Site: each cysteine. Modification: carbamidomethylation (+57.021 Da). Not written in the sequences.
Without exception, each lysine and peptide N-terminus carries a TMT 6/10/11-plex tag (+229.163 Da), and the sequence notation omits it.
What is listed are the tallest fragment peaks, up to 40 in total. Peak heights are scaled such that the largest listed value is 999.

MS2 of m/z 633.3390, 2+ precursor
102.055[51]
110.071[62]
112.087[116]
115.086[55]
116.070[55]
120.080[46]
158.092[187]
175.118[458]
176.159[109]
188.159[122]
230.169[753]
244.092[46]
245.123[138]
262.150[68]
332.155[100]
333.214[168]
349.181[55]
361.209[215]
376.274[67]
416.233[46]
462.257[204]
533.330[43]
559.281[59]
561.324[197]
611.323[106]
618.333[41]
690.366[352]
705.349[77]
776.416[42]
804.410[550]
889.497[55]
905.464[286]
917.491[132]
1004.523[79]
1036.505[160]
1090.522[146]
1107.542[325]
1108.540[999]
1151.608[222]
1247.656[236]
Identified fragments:
175.118: y1+
262.150: y2+
349.181: y3+
705.349: y6+
905.464: y8+
361.209: b1+
462.257: b2+
561.324: b3+
690.366: b4+
804.410: b5+
917.491: b6+
1004.523: b7+
158.092: y1-NH3+
245.123: y2-NH3+
332.155: y3-NH3+
559.281: y5-NH3+
333.214: a1+
533.330: a3+
776.416: a5+
889.497: a6+
244.092: int(EN)
102.055: immonium E
112.087: immonium R-NH3
230.169: whole tag
Plausible peptides: {"MTVENLSSR": "99%"}
PTMs: only the fixed ones
Monoisotopic mass: 1264.6648 Da
Intensity explained: 61%
Bonds covered: 8 of 8
Taxon: Nematostella vectensis
Measured neutral mass: 1264.663 Da

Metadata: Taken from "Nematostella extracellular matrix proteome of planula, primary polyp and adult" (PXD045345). Biological source: Nematostella vectensis. Recorded for this sample: material: decellularized mesoglea (extracellular matrix). Proteolysis: trypsin. The mass spectrometer was Q Exactive.